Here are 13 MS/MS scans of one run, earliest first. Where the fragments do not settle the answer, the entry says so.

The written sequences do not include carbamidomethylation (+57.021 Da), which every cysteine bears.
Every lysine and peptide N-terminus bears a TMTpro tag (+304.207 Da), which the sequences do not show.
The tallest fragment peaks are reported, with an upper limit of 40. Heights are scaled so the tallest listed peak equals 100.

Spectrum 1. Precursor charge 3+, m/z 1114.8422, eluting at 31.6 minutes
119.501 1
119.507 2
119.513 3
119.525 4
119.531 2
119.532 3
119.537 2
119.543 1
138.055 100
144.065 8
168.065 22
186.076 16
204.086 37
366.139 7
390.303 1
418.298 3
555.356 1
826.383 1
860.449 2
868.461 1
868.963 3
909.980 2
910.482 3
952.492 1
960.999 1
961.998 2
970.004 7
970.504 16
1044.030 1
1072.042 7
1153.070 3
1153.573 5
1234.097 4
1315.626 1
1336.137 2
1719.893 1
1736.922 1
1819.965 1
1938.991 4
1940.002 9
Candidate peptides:
  IHQNITYQVCR plus an N-glycan near 1607 Da; its composition is open 0.90
Fragment ions: 138.055 = oxonium HexNAc fragment; 144.065 = oxonium HexNAc fragment; 168.065 = oxonium HexNAc-2H2O; 186.076 = oxonium HexNAc-H2O; 204.086 = oxonium HexNAc; 366.139 = oxonium HexHexNAc; 390.303 = a_1; 418.298 = b_1; 555.356 = b_2; 826.383 = y_6; 868.461 = Y0^2+; 970.004 = Y1^2+; 1938.991 = Y1

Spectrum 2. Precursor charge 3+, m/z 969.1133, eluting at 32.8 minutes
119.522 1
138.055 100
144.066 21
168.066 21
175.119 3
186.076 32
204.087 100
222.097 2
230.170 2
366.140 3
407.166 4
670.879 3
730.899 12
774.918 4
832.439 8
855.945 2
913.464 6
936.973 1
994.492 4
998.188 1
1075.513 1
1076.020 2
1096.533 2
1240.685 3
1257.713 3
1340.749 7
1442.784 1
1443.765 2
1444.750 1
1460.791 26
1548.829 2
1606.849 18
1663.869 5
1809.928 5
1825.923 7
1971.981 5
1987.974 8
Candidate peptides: unassigned

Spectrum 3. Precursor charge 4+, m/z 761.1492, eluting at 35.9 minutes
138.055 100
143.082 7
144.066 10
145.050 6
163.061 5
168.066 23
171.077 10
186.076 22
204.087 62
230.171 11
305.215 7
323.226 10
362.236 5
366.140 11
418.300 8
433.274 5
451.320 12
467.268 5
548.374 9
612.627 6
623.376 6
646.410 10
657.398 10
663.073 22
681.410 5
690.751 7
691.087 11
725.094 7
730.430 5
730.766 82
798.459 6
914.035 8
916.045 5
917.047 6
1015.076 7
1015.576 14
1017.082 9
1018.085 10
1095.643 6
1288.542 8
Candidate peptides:
  LIDNN[Glycan:HexNAc2Hex4]KTEK 0.90
Fragment ions: 138.055 = oxonium HexNAc fragment; 144.066 = oxonium HexNAc fragment; 168.066 = oxonium HexNAc-2H2O; 186.076 = oxonium HexNAc-H2O; 204.087 = oxonium HexNAc; 305.215 = tag ion; 366.140 = oxonium HexHexNAc; 418.300 = b_1; 451.320 = y_1; 646.410 = b_3; 663.073 = Y0^3+; 681.410 = y_3; 730.766 = Y1^3+; 798.459 = Y2^3+; 1095.643 = Y1^2+

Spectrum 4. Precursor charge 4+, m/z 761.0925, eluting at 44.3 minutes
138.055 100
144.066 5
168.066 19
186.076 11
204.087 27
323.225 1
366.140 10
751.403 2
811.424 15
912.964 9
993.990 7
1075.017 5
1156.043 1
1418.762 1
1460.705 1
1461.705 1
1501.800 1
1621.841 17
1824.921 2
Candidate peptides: no reliable match

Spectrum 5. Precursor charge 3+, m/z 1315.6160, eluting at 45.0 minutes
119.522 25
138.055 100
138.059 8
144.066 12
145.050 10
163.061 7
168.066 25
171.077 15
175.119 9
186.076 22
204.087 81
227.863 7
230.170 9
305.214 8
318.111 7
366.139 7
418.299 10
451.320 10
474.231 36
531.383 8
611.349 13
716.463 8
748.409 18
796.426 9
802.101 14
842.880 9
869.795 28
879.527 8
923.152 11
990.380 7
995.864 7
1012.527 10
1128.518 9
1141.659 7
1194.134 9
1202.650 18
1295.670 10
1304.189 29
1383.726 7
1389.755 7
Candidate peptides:
  LLANYASQN[Glycan:HexNAc2Hex7]ITYHCK 0.90
Fragment ions: 138.055 = oxonium HexNAc fragment; 144.066 = oxonium HexNAc fragment; 168.066 = oxonium HexNAc-2H2O; 186.076 = oxonium HexNAc-H2O; 204.087 = oxonium HexNAc; 305.214 = tag ion; 366.139 = oxonium HexHexNAc; 418.299 = b_1; 451.320 = y_1; 531.383 = b_2; 611.349 = y_2; 716.463 = b_4; 748.409 = y_3; 802.101 = Y0^3+; 869.795 = Y1^3+; 879.527 = b_5; 1012.527 = y_5; 1202.650 = Y0^2+; 1304.189 = Y1^2+

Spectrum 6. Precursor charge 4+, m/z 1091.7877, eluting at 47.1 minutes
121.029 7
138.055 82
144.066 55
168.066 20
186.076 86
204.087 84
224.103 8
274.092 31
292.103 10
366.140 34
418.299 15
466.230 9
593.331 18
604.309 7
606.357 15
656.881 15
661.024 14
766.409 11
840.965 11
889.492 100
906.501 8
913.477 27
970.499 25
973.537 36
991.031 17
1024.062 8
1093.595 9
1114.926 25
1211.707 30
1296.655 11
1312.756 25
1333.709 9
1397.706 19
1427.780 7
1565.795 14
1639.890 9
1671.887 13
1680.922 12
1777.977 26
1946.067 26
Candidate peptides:
  IM[Oxidation]NSFGPSAATPAPPGVDTPPPSRPEK, carrying O-linked sugar of composition HexNAc2Hex2NeuAc1 (+1021.360 Da) at an undetermined site 0.90
Fragment ions: 138.055 = oxonium HexNAc fragment; 144.066 = oxonium HexNAc fragment; 168.066 = oxonium HexNAc-2H2O; 186.076 = oxonium HexNAc-H2O; 204.087 = oxonium HexNAc; 274.092 = oxonium NeuAc-H2O; 292.103 = oxonium NeuAc; 366.140 = oxonium HexHexNAc; 418.299 = b_1; 466.230 = internal-PPGVD; 593.331 = y_14^3+; 606.357 = y_8^2+; 656.881 = y_9^2+; 766.409 = b_4; 840.965 = y_13^2+; 889.492 = y_14^2+; 906.501 = b_6-CH4SO; 913.477 = b_5; 970.499 = b_6; 973.537 = y_16^2+; 1024.062 = y_17^2+; 1114.926 = Y0^3+; 1211.707 = y_8; 1296.655 = b_10; 1312.756 = y_9; 1333.709 = b_11-CH4SO; 1397.706 = b_11; 1427.780 = y_10; 1565.795 = b_13; 1671.887 = Y0^2+; 1680.922 = y_13; 1777.977 = y_14; 1946.067 = y_16

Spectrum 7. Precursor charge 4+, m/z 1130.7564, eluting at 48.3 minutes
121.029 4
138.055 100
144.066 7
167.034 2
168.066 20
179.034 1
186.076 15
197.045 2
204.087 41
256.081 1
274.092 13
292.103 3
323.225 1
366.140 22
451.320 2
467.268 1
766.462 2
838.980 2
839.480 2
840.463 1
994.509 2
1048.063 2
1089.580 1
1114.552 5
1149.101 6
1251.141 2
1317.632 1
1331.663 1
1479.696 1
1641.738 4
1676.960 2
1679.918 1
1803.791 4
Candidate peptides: no peptide assigned

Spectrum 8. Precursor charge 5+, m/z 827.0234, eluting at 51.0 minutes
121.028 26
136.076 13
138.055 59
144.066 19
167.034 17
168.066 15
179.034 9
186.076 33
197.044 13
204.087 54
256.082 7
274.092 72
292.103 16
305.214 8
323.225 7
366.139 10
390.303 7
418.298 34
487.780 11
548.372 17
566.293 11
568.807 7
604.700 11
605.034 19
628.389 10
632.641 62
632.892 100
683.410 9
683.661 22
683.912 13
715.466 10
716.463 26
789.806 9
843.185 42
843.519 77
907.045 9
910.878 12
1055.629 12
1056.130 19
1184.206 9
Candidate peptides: not identified

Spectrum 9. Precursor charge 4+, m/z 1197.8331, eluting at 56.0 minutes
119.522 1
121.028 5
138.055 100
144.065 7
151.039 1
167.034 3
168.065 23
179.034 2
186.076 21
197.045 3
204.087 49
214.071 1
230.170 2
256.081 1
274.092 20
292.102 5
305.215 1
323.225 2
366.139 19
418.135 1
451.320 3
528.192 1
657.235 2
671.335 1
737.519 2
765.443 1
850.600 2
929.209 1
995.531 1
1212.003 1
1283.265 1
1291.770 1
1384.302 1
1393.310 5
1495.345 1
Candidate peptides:
  KIPAIN[Glycan:HexNAc4Hex5NeuAc2]QTITEANEK at M+1 0.90
Fragment ions: 138.055 = oxonium HexNAc fragment; 144.065 = oxonium HexNAc fragment; 168.065 = oxonium HexNAc-2H2O; 186.076 = oxonium HexNAc-H2O; 204.087 = oxonium HexNAc; 274.092 = oxonium NeuAc-H2O; 292.102 = oxonium NeuAc; 305.215 = tag ion; 366.139 = oxonium HexHexNAc; 451.320 = y_1; 528.192 = oxonium Hex2HexNAc; 657.235 = oxonium HexHexNAcNeuAc; 737.519 = b_1; 765.443 = y_4; 850.600 = b_2; 929.209 = Y1^3+; 995.531 = y_6; 1291.770 = Y0^2+; 1393.310 = Y1^2+

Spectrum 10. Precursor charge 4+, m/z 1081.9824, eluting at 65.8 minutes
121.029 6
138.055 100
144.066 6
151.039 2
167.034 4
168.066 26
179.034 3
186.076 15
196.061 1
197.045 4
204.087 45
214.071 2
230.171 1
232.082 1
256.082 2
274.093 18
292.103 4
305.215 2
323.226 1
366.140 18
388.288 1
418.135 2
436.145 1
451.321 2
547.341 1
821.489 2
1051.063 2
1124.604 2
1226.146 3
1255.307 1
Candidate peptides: unknown

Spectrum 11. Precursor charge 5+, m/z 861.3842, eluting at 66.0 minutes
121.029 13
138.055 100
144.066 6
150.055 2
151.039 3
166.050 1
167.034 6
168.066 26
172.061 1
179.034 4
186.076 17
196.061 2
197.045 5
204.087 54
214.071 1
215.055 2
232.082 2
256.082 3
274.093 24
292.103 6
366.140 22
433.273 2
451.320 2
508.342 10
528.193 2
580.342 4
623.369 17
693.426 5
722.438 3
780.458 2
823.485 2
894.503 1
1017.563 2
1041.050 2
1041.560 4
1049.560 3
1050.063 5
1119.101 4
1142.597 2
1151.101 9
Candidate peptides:
  GAFISN[Glycan:HexNAc4Hex5NeuAc2]FSM[Oxidation]TVDGK 0.90
Fragment ions: 138.055 = oxonium HexNAc fragment; 144.066 = oxonium HexNAc fragment; 168.066 = oxonium HexNAc-2H2O; 186.076 = oxonium HexNAc-H2O; 204.087 = oxonium HexNAc; 274.093 = oxonium NeuAc-H2O; 292.103 = oxonium NeuAc; 366.140 = oxonium HexHexNAc; 433.273 = b_2; 451.320 = y_1; 508.342 = y_2; 528.193 = oxonium Hex2HexNAc; 580.342 = b_3; 623.369 = y_3; 693.426 = b_4; 722.438 = y_4; 780.458 = b_5; 823.485 = y_5; 894.503 = b_6; 1041.560 = b_7; 1049.560 = Y0^2+; 1050.063 = Y0^2+ isotope; 1151.101 = Y1^2+

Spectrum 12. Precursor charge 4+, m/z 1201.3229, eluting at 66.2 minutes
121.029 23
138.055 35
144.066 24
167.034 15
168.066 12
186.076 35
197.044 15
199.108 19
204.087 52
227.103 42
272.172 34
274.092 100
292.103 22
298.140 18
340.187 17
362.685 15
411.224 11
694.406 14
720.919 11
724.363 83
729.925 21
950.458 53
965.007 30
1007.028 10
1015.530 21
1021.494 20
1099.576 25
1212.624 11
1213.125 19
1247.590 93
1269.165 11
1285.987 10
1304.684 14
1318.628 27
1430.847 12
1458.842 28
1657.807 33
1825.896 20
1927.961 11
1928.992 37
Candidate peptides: none found

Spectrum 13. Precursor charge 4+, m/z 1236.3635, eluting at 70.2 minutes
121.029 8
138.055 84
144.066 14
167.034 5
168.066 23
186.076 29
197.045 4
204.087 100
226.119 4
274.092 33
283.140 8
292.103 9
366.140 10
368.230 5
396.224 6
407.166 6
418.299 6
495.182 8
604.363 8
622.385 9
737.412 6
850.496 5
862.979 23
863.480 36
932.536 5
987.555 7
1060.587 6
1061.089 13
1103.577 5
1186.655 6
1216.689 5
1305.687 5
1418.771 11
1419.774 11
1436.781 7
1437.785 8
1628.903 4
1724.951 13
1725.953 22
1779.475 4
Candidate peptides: no confident match

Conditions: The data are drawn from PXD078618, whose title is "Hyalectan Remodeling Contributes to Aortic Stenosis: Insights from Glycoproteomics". Source species: Homo sapiens. Sample details: material: aortic valve leaflet; extract: guanidine HCl extract, glycopeptide enriched (HILIC-Z); multiplexed groups: control valve, noncalcified and calcified regions of diseased valve, pooled reference. Digestion: trypsin. The peptide ions were fragmented by HCD; the mass spectrometer was Orbitrap Ascend.